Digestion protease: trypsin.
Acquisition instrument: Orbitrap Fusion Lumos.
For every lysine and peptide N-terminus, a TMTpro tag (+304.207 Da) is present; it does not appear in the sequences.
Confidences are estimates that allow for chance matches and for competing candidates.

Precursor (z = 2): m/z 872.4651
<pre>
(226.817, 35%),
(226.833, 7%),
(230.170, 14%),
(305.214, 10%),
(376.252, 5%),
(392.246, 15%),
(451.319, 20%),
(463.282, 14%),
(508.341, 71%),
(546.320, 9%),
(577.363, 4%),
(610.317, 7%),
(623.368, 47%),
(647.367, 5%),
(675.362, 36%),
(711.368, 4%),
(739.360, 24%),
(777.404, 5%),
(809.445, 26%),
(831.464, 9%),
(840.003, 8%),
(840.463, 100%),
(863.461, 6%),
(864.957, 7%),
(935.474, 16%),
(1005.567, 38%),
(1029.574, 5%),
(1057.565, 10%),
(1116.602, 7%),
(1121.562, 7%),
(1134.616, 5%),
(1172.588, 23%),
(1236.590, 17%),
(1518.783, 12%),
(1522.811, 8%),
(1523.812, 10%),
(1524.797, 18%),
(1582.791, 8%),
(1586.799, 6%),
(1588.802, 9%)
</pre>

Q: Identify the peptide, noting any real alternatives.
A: SAM[+15.9949]EPVWN[+0.9840]GK - confident, 99%

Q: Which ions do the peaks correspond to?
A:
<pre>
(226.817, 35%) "?",
(226.833, 7%) "?",
(230.170, 14%) "?",
(305.214, 10%) "intact tag",
(376.252, 5%) "?",
(392.246, 15%) "b1+",
(451.319, 20%) "y1+",
(463.282, 14%) "b2+",
(508.341, 71%) "y2+",
(546.320, 9%) "b3-CH4SO+",
(577.363, 4%) "?",
(610.317, 7%) "b3+",
(623.368, 47%) "y3+",
(647.367, 5%) "?",
(675.362, 36%) "b4-CH4SO+",
(711.368, 4%) "a4+",
(739.360, 24%) "b4+",
(777.404, 5%) "?",
(809.445, 26%) "y4+",
(831.464, 9%) "?",
(840.003, 8%) "?",
(840.463, 100%) "precursor-CH4SO++",
(863.461, 6%) "precursor-H2O++",
(864.957, 7%) "?",
(935.474, 16%) "b6+",
(1005.567, 38%) "y6+",
(1029.574, 5%) "?",
(1057.565, 10%) "b7-CH4SO+",
(1116.602, 7%) "y7-H2O+",
(1121.562, 7%) "b7+",
(1134.616, 5%) "y7+",
(1172.588, 23%) "b8-CH4SO+",
(1236.590, 17%) "b8+",
(1518.783, 12%) "?",
(1522.811, 8%) "?",
(1523.812, 10%) "?",
(1524.797, 18%) "?",
(1582.791, 8%) "?",
(1586.799, 6%) "?",
(1588.802, 9%) "?"
</pre>